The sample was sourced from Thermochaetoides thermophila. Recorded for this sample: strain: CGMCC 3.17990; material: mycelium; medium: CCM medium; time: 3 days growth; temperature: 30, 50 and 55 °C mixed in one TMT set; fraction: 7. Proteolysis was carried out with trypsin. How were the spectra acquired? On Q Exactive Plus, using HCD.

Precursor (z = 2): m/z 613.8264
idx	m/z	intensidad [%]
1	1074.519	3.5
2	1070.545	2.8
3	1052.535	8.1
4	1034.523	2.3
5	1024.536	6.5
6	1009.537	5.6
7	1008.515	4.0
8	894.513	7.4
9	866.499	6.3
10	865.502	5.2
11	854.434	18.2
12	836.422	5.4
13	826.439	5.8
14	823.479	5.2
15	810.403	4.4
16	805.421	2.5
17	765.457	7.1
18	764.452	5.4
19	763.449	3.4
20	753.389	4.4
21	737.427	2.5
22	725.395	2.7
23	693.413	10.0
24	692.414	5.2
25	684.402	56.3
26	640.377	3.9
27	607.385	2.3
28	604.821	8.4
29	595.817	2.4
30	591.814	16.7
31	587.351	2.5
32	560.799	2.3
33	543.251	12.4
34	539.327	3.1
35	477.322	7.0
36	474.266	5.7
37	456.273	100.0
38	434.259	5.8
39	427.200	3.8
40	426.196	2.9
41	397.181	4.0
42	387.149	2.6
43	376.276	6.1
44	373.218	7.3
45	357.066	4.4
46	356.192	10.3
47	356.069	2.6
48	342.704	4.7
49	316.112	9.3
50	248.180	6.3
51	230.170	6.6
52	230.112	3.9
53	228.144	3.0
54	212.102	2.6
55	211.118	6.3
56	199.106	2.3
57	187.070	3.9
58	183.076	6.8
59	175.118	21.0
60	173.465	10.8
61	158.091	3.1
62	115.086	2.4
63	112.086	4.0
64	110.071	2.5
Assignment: [+42.0106]-SADARPITPTR
Certainty: very strong, 99%
Modifications: acetylation on the N-terminus
Monoisotopic mass: 1225.6415 Da
Matched intensity: 66%
Protein: Uncharacterized protein (CTHT_0060140, G0SEY5)
Location: 2-12
Taxon: Chaetomium thermophilum
Measured neutral mass: 1225.638 Da
Order taken from the database: S1-D3, P9-T10
Annotation:
  175.118 y1
  373.218 y3
  474.266 y4
  587.351 y5
  684.402 y6
  342.704 y6++
  456.273 y8++
  316.112 b3
  387.149 b4
  543.251 b5
  753.389 b7
  854.434 b8
  1052.535 b10
  158.091 y1-NH3
  356.192 y3-NH3
  823.479 y7-NH3
  894.513 y8-NH3
  1009.537 y9-NH3
  183.076 b2-H2O
  836.422 b8-H2O
  1034.523 b10-H2O
  725.395 a7
  826.439 a8
  1024.536 a10
  604.821 precursor-H2O++
  187.070 int AD
  199.106 int TP
  228.144 int AR
  112.086 Imm-R-NH3